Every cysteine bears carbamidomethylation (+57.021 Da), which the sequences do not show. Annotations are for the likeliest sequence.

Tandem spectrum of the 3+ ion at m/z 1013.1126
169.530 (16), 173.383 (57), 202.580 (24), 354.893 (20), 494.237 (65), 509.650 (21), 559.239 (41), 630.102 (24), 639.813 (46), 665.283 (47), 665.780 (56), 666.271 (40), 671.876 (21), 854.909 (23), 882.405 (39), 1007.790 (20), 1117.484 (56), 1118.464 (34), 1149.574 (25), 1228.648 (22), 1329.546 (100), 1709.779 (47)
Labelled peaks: 1329.546 y_12 | 665.780 y_12(2+) iso1 | 1117.484 y_10 | 665.283 y_12(2+) | 639.813 b_12(2+) | 559.239 y_10(2+) | 882.405 b_8 | 1149.574 b_11 | 854.909 b_16(2+)
Sequence: VGFHQPESPGLEVDDTPDPANDAQACDR (60%)

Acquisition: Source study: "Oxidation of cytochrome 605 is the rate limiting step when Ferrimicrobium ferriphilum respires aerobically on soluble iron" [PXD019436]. The sample originates from Ferrimicrobium acidiphilum DSM 19497. Sample conditions: strain: DSM 19497; material: cells. For digestion, trypsin was used. The spectra come from Orbitrap Fusion, and fragmentation was by HCD.